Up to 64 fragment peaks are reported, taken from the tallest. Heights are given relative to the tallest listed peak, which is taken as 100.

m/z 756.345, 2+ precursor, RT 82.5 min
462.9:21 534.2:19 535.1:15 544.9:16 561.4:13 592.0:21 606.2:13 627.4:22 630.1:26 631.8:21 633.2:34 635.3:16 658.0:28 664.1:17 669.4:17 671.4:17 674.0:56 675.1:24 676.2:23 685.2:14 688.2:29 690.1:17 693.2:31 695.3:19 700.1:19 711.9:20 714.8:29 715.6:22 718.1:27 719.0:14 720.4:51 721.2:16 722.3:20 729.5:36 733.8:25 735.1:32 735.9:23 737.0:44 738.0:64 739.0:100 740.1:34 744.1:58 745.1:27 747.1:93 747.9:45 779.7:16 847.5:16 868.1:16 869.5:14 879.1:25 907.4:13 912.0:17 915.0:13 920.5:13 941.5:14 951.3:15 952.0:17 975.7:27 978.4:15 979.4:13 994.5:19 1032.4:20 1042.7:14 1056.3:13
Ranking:
1) [-17.0265]-QFFGETGEVMDIR, strong, 95%
PTMs: cyclisation to pyroglutamate on the N-terminus
Chemical formula: C67H98N16O22S
Explained intensity: 15%
Bonds covered: 5 of 12
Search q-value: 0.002
Fragment assignments:
462.9 21 ?
534.2 19 y4
535.1 15 ?
544.9 16 ?
561.4 13 ?
592.0 21 b5
606.2 13 ?
627.4 22 y11^2
630.1 26 ?
631.8 21 ?
633.2 34 y5
635.3 16 ?
658.0 28 ?
664.1 17 ?
669.4 17 ?
671.4 17 ?
674.0 56 ?
675.1 24 ?
676.2 23 ?
685.2 14 ?
688.2 29 ?
690.1 17 ?
693.2 31 b6
695.3 19 ?
700.1 19 ?
711.9 20 ?
714.8 29 ?
715.6 22 ?
718.1 27 ?
719.0 14 ?
720.4 51 ?
721.2 16 ?
722.3 20 ?
729.5 36 ?
733.8 25 ?
735.1 32 ?
735.9 23 ?
737.0 44 ?
738.0 64 ?
739.0 100 ?
740.1 34 ?
744.1 58 ?
745.1 27 ?
747.1 93 precursor-H2O^2
747.9 45 ?
779.7 16 ?
847.5 16 ?
868.1 16 ?
869.5 14 ?
879.1 25 ?
907.4 13 ?
912.0 17 ?
915.0 13 ?
920.5 13 y8
941.5 14 ?
951.3 15 ?
952.0 17 ?
975.7 27 ?
978.4 15 b9
979.4 13 ?
994.5 19 ?
1032.4 20 ?
1042.7 14 ?
1056.3 13 ?

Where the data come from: Proteolysis: trypsin. The fragmentation method was CID. The fragment scans are low resolution (about ±0.5 m/z).